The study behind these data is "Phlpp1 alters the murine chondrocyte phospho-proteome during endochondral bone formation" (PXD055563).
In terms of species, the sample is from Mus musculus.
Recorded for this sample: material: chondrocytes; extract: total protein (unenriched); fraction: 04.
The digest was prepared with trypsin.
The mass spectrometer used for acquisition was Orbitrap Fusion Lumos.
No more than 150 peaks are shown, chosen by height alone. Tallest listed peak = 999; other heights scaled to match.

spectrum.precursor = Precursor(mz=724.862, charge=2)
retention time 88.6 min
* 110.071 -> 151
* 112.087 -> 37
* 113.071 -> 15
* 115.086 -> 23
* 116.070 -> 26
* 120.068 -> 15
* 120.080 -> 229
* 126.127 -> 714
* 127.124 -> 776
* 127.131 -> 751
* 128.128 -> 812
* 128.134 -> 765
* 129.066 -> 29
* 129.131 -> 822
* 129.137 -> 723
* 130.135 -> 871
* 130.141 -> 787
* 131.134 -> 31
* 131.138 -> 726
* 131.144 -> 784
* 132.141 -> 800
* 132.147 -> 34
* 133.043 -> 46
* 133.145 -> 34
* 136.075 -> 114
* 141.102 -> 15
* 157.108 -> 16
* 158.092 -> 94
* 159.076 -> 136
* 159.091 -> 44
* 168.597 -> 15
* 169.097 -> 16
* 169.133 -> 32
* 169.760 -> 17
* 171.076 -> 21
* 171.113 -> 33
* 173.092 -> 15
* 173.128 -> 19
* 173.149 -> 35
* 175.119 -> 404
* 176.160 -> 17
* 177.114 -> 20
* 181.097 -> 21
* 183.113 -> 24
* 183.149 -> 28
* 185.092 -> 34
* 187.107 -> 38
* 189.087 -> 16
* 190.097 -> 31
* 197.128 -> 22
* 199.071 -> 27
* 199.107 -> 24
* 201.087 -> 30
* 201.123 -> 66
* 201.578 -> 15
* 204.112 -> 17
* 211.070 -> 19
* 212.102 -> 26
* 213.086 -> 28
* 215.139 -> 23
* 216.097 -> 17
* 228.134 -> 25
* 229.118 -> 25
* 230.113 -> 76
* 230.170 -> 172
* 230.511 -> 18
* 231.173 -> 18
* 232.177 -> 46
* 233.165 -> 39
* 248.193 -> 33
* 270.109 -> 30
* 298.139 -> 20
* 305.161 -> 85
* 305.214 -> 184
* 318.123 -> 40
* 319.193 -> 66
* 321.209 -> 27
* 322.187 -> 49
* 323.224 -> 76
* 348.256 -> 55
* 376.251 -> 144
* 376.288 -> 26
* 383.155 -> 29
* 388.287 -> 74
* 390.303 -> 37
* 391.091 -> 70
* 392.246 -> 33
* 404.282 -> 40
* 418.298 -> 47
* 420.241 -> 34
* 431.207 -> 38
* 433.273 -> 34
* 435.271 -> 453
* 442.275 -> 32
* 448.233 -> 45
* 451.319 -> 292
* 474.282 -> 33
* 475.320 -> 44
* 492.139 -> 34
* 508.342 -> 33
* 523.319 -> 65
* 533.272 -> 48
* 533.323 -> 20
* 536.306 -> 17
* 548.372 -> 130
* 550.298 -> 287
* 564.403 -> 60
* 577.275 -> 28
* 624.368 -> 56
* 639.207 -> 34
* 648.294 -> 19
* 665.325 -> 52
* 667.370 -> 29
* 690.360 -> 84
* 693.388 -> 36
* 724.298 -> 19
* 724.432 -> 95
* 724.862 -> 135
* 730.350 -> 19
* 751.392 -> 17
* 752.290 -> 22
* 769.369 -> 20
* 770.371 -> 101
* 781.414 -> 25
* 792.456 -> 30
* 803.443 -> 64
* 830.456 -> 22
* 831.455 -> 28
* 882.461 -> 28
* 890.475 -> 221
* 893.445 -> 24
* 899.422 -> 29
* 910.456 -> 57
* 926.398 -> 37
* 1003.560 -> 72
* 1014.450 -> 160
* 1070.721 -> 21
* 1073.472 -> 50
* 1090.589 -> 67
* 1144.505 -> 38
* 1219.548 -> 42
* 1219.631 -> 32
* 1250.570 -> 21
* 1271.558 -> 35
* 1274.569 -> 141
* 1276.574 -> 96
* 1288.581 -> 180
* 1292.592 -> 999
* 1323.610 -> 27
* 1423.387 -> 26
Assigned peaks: 175.119: y(1) | 322.187: y(2) | 435.271: y(3) | 550.298: y(4) | 665.325: y(5) | 926.398: y(7) | 1073.472: y(8) | 376.251: b(1) | 523.319: b(2) | 624.368: b(3) | 899.422: b(5) | 1014.450: b(6) | 157.108: y(1)-H2O | 158.092: y(1)-NH3 | 305.161: y(2)-NH3 | 533.272: y(4)-NH3 | 648.294: y(5)-NH3 | 348.256: a(1) | 724.862: prec 2+ | 391.091: int(C[Carbamidomethyl]DD) | 492.139: int(TC[Carbamidomethyl]DD) | 112.087: R-NH3 immonium | 120.080: F immonium | 133.043: C(cam) immonium | 305.214: cleaved tag | 126.127: tag reporter | 127.124: tag reporter | 127.131: tag reporter | 128.128: tag reporter | 128.134: tag reporter | 129.131: tag reporter | 129.137: tag reporter | 130.135: tag reporter | 130.141: tag reporter | 131.134: tag reporter | 131.138: tag reporter | 131.144: tag reporter | 132.141: tag reporter | 132.147: tag reporter | 133.145: tag reporter
Candidates, best first:
* [TMTpro]-AFTC[Carbamidomethyl]DDLFR (confident)
Formula: C58[13C]7H98N14[15N]2O19S | Calculated monoisotopic mass: 1447.7090 Da | Bonds covered: 8 of 8 | Residues whose order the peaks leave open: none